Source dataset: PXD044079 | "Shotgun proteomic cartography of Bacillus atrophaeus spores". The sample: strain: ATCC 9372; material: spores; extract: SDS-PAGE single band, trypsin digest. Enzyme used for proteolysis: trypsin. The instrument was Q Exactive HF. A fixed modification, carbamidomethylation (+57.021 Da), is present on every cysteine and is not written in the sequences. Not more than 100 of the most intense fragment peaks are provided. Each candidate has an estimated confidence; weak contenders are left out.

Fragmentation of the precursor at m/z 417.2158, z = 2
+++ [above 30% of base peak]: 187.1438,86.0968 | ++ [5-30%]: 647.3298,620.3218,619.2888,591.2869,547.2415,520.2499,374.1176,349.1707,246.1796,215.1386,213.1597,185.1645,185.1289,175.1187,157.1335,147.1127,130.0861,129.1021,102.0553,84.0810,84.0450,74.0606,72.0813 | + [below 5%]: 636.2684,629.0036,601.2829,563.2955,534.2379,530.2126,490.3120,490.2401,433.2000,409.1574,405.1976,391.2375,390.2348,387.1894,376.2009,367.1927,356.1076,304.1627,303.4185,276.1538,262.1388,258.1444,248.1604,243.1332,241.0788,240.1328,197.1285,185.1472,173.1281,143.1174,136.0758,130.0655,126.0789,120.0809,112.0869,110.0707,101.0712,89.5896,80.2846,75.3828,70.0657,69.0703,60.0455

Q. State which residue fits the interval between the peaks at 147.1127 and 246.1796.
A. Taking the difference yields 99.0669, in agreement with valine (V), residue mass 99.0684.

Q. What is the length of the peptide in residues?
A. Number of residues: 7.

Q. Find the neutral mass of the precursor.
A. Using (m/z − 1.00728) × 2, the mass is 832.417 Da.

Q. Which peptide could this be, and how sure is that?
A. TLEDEVK - 90%

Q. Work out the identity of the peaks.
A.
| m/z | ion |
|---|---|
| 72.08 | Imm-V |
| 74.06 | a1 |
| 84.05 | Imm-E-H2O |
| 84.08 | Imm-K-NH3 |
| 86.10 | Imm-L/I |
| 102.06 | Imm-E |
| 129.10 | y1-H2O |
| 130.09 | y1-NH3 |
| 147.11 | y1 |
| 187.14 | a2 |
| 197.13 | b2-H2O |
| 215.14 | b2 |
| 243.13 | int LE |
| 246.18 | y2 |
| 356.11 | int EDE-H2O |
| 374.12 | int EDE |
| 601.28 | y5-H2O |
| 619.29 | y5 |

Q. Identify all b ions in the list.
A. b2.

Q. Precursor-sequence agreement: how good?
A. Theory gives m/z 417.2162; the error is then -0.9 ppm.

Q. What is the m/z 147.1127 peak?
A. The annotation at m/z 147.1127 is y1, which stands for the last residue (K), charge 1+.

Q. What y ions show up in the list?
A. y1, y2 and y5.